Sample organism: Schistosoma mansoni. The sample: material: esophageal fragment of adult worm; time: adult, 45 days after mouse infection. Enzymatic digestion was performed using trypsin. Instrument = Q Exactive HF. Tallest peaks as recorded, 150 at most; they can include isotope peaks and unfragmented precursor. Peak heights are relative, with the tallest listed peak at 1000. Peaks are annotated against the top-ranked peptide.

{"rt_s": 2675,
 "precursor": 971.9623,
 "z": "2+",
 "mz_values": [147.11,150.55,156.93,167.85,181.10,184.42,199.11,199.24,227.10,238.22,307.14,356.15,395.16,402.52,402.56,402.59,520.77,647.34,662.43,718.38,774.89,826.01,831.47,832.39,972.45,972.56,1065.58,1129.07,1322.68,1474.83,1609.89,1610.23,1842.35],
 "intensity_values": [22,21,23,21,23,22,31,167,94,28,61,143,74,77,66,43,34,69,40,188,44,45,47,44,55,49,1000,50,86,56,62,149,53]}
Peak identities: y6 at 647.34, y7 at 718.38, y8 at 831.47, y10 at 1065.58, y12 at 1322.68, y14^2+ at 774.89, b4 at 395.16, a2 at 181.10, internal PE-CO at 199.11, internal PE at 227.10, internal PEE at 356.15
Putative peptide: (pyro)-QPADPEEQPHLASANLSR 0.90
Molecular formula: C82H127N25O30 | Precursor error: -4.1 ppm | Intensity explained: 60% | Protein's organism: Schistosoma mansoni | Stretches of unproven order: Q1-D4, P5-E6, E7-Q8, P9-H10, S13-R18